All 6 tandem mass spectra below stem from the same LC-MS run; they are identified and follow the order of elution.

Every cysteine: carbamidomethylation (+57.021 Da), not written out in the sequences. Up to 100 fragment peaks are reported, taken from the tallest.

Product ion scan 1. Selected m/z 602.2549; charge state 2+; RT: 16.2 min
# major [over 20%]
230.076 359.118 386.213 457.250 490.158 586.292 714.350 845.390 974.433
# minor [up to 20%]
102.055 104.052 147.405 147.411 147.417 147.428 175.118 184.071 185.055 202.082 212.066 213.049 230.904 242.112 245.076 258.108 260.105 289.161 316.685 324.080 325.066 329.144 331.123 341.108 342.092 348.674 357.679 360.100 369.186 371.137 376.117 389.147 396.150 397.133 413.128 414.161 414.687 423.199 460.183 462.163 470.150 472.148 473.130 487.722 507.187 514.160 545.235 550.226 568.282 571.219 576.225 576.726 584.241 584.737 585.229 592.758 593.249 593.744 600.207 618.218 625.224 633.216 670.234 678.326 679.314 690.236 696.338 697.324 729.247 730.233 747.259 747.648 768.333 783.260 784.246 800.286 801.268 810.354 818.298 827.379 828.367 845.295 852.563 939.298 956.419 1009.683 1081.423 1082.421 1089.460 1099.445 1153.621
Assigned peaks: 175.118 -> y1, 289.161 -> y2, 386.213 -> y3, 457.250 -> y4, 586.292 -> y5, 714.350 -> y6, 357.679 -> y6++, 845.390 -> y7, 423.199 -> y7++, 974.433 -> y8, 487.722 -> y8++, 1089.460 -> y9, 545.235 -> y9++, 230.076 -> b2, 359.118 -> b3, 490.158 -> b4, 618.218 -> b5, 747.259 -> b6, 818.298 -> b7, 369.186 -> y3-NH3, 568.282 -> y5-H2O, 696.338 -> y6-H2O, 697.324 -> y6-NH3, 348.674 -> y6-H2O++, 827.379 -> y7-H2O, 828.367 -> y7-NH3, 414.687 -> y7-NH3++, 956.419 -> y8-H2O, 212.066 -> b2-H2O, 213.049 -> b2-NH3, 341.108 -> b3-H2O, 342.092 -> b3-NH3, 472.148 -> b4-H2O, 473.130 -> b4-NH3, 600.207 -> b5-H2O, 729.247 -> b6-H2O, 730.233 -> b6-NH3, 800.286 -> b7-H2O, 801.268 -> b7-NH3, 202.082 -> a2, 331.123 -> a3, 462.163 -> a4, 593.249 -> precursor-H2O++, 593.744 -> precursor-NH3++, 245.076 -> int. DE, 258.108 -> int. QE, 260.105 -> int. MQ, 329.144 -> int. QEA, 371.137 -> int. EMQ-H2O, 376.117 -> int. DEM, 389.147 -> int. EMQ, 460.183 -> int. MQEA, 102.055 -> immonium E, 104.052 -> immonium M
Peptide candidates:
1) NDEMQEAPNR (secure, 99%)
Modifications: none
Formula: C46H74N16O20S

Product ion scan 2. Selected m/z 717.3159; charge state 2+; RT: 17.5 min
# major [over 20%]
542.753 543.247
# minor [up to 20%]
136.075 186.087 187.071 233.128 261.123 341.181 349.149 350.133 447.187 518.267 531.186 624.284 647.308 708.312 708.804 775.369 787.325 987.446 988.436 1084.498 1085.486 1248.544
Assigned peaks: 518.267 -> y6, 647.308 -> y7, 775.369 -> y8, 987.446 -> y10, 1084.498 -> y11, 542.753 -> y11++, 624.284 -> y12++, 187.071 -> b2, 350.133 -> b3, 447.187 -> b4, 787.325 -> b7, 708.312 -> precursor-H2O++, 708.804 -> precursor-NH3++, 186.087 -> int. GGA, 233.128 -> int. YP-CO, 261.123 -> int. YP, 136.075 -> immonium Y
Peptide candidates:
1) GEYPPDQESGGAAR (probable, 90%)
Modifications: none
Formula: C59H88N18O24

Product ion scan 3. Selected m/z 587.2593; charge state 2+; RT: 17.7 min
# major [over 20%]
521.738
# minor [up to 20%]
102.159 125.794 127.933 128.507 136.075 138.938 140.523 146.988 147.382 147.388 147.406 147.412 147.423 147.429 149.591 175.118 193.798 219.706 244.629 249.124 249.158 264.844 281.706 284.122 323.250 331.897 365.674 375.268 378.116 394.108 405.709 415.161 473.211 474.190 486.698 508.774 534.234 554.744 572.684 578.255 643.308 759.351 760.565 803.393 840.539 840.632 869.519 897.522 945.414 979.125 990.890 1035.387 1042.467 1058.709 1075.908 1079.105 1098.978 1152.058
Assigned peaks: 175.118 -> y1, 759.351 -> y6, 945.414 -> y8, 473.211 -> y8++, 1042.467 -> y9, 521.738 -> y9++, 415.161 -> b4, 578.255 -> precursor-H2O++, 284.122 -> int. PGE
Peptide candidates:
1) MPGESTVCHR (probable, 90%)
Modifications: only the fixed ones
Formula: C46H76N16O16S2

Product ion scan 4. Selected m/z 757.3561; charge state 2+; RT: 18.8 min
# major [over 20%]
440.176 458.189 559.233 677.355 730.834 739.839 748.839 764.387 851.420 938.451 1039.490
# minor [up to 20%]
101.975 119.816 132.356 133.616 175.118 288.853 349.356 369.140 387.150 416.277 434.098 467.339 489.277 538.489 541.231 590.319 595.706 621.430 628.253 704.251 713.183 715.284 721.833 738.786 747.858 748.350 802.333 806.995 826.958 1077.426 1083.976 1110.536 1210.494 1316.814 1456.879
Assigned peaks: 175.118 -> y1, 489.277 -> y5, 590.319 -> y6, 677.355 -> y7, 764.387 -> y8, 851.420 -> y9, 938.451 -> y10, 1039.490 -> y11, 1110.536 -> y12, 387.150 -> b4-NH3, 458.189 -> b5-NH3, 559.233 -> b6-NH3, 748.350 -> precursor-H2O++, 748.839 -> precursor-NH3++
Peptide candidates:
1) QSSTATSSSSTGGSIR (secure, 99%)
Modifications: none
Formula: C57H100N20O28

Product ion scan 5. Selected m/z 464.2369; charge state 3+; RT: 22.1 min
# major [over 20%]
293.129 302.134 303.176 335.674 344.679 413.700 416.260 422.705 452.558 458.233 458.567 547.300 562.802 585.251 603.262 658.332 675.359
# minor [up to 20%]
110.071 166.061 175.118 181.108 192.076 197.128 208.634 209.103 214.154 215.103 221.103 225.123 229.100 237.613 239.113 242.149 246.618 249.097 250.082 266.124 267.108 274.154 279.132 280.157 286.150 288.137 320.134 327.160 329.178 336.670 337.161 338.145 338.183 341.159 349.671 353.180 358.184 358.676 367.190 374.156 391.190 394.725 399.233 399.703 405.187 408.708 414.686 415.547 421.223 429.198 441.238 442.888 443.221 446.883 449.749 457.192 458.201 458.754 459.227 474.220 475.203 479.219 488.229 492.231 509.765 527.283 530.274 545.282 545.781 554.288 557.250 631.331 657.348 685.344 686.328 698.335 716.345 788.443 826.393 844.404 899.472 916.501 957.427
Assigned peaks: 175.118 -> y1, 303.176 -> y2, 416.260 -> y3, 208.634 -> y3++, 547.300 -> y4, 274.154 -> y4++, 675.359 -> y5, 338.183 -> y5++, 788.443 -> y6, 394.725 -> y6++, 916.501 -> y7, 458.754 -> y7++, 527.283 -> y8++, 562.802 -> y9++, 631.331 -> y10++, 421.223 -> y10+++, 267.108 -> b2, 338.145 -> b3, 475.203 -> b4, 603.262 -> b5, 302.134 -> b5++, 716.345 -> b6, 358.676 -> b6++, 844.404 -> b7, 422.705 -> b7++, 488.229 -> b8++, 286.150 -> y2-NH3, 399.233 -> y3-NH3, 530.274 -> y4-NH3, 658.332 -> y5-NH3, 899.472 -> y7-NH3, 554.288 -> y9-NH3++, 249.097 -> b2-H2O, 320.134 -> b3-H2O, 457.192 -> b4-H2O, 229.100 -> b4-H2O++, 585.251 -> b5-H2O, 293.129 -> b5-H2O++, 698.335 -> b6-H2O, 349.671 -> b6-H2O++, 826.393 -> b7-H2O, 413.700 -> b7-H2O++, 957.427 -> b8-H2O, 479.219 -> b8-H2O++, 239.113 -> a2, 458.233 -> precursor-H2O+++, 181.108 -> int. HA-CO, 209.103 -> int. HA, 214.154 -> int. QI-CO, 242.149 -> int. QI, 266.124 -> int. HQ, 337.161 -> int. AHQ, 474.220 -> int. HAHQ, 110.071 -> immonium H, 458.567 -> precursor-H2O+++ M+1
Peptide candidates:
1) EHAHQIQMLQR (secure, 99%)
Modifications: none
Formula: C58H95N21O17S

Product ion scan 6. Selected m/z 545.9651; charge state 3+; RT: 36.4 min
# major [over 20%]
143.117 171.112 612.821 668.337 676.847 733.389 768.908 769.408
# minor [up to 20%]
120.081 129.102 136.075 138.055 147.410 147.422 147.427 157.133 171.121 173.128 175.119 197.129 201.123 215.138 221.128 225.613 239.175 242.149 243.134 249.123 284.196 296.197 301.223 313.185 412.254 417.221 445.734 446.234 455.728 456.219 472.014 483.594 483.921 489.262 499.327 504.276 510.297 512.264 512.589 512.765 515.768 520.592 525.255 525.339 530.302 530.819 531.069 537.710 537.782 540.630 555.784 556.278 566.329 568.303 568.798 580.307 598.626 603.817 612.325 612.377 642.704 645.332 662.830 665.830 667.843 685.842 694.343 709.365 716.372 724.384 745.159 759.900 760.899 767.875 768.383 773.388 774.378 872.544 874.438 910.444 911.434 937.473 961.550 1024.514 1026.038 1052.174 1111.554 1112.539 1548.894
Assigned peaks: 175.119 -> y1, 417.221 -> y3, 530.302 -> y4, 645.332 -> y5, 774.378 -> y6, 911.434 -> y7, 456.219 -> y7++, 1024.514 -> y8, 512.765 -> y8++, 1111.554 -> y9, 556.278 -> y9++, 612.821 -> y10++, 676.847 -> y11++, 733.389 -> y12++, 489.262 -> y12+++, 768.908 -> y13++, 171.112 -> b2, 284.196 -> b3, 412.254 -> b4, 525.339 -> b5, 612.377 -> b6, 603.817 -> y10-H2O++, 667.843 -> y11-H2O++, 668.337 -> y11-NH3++, 724.384 -> y12-H2O++, 759.900 -> y13-H2O++, 143.117 -> a2, 173.128 -> int. LS-CO, 201.123 -> int. LS, 242.149 -> int. LQ, 313.185 -> int. ALQ, 769.408 -> y13++ M+1
Peptide candidates:
1) VALQLSLHEDINQR (secure, 99%)
Modifications: none
Formula: C70H118N22O23

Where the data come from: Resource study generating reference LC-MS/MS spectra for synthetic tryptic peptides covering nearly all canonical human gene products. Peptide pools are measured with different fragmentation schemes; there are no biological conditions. Experimental condition: run type: standard. Fragmentation method: HCD. These are synthetic peptides, not a digest.